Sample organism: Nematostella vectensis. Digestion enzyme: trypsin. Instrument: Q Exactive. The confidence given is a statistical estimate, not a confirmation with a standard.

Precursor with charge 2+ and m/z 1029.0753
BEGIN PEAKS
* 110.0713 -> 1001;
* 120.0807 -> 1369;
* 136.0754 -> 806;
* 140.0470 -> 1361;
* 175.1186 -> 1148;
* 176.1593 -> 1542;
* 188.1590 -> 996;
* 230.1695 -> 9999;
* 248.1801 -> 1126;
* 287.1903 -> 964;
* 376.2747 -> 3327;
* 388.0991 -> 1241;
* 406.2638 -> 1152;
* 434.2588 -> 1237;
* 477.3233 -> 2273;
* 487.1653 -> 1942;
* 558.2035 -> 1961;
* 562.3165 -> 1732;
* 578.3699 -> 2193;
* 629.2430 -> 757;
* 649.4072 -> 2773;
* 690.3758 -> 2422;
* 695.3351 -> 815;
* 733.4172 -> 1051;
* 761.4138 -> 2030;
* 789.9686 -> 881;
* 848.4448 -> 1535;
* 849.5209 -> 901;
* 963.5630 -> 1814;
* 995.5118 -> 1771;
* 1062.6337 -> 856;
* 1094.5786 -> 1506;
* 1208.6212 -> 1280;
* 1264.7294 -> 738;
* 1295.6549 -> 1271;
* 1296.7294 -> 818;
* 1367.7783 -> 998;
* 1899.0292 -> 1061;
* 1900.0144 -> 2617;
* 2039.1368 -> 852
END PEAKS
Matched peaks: 230.1695: tag ion, 376.2747: y1+, 649.4072: y4+, 690.3758: b4+, 477.3233: y2+, 578.3699: y3+, 761.4138: b5+, 963.5630: y7+, 995.5118: b7+, 562.3165: b3+, 848.4448: b6+, 1094.5786: b8+, 120.0807: imm F, 1208.6212: b9+, 1295.6549: b10+, 434.2588: b2+, 406.2638: a2+, 733.4172: a5+, 1367.7783: y11+, 287.1903: b1+, 849.5209: y6+, 1062.6337: y8+, 1296.7294: y10+
Leading candidate: (+229.16)-GFQQASFVNSIATTK(+229.16) (99%)
Molecular formula: C87[13C]8H151N21[15N]2O27
Calculated mass: 2056.1359 Da
Precursor mass error: +0.1 ppm
Bonds covered: 14 of 14
Order taken from the database: none